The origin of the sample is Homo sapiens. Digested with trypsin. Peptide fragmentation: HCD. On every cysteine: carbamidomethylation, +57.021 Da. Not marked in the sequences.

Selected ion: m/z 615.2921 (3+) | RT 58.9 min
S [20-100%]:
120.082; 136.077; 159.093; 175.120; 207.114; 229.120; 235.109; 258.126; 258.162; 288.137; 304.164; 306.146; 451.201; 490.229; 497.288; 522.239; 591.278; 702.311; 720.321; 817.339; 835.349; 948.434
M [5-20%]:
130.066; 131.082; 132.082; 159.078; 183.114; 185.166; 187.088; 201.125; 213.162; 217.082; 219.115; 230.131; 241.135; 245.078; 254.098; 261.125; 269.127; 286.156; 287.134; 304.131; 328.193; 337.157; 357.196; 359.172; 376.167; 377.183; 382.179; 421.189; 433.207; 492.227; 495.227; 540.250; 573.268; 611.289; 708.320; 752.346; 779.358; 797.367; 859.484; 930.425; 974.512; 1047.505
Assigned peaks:
m/z 175.120: y_1
m/z 304.164: y_2
m/z 433.207: y_3
m/z 490.229: y_4
m/z 591.278: y_5
m/z 720.321: y_6
m/z 835.349: y_7
m/z 948.434: y_8
m/z 1047.505: y_9
m/z 159.078: b_2
m/z 306.146: b_3
m/z 377.183: b_4
m/z 540.250: b_5
m/z 611.289: b_6
m/z 797.367: b_7
m/z 286.156: y_2-H2O
m/z 287.134: y_2-NH3
m/z 573.268: y_5-H2O
m/z 702.311: y_6-H2O
m/z 817.339: y_7-H2O
m/z 930.425: y_8-H2O
m/z 288.137: b_3-H2O
m/z 359.172: b_4-H2O
m/z 522.239: b_5-H2O
m/z 779.358: b_7-H2O
m/z 131.082: a_2
m/z 185.166: int. VL-CO
m/z 201.125: int. LD-CO
m/z 207.114: int. SF-CO
m/z 213.162: int. VL
m/z 217.082: int. DE-CO
m/z 219.115: int. FA
m/z 229.120: int. LD
m/z 230.131: int. AW-CO
m/z 235.109: int. SF
m/z 245.078: int. DE
m/z 258.126: int. AW
m/z 357.196: int. AWV
m/z 382.179: int. FAY
m/z 421.189: int. YAW
m/z 492.227: int. AYAW
m/z 120.082: immonium F
m/z 136.077: immonium Y
m/z 159.093: immonium W
Sequence: ASFAYAWVLDETGEER - 0.99
Modified residues: none
Precursor error: +6.5 ppm
Bond coverage: 14 of 15
Source protein: HBS1-like protein (HBS1L, Q9Y450)
Location: 305-320
Organism: Homo sapiens
Precursor neutral mass: 1842.854 Da
Order not fixed by the main ion series: A1-S2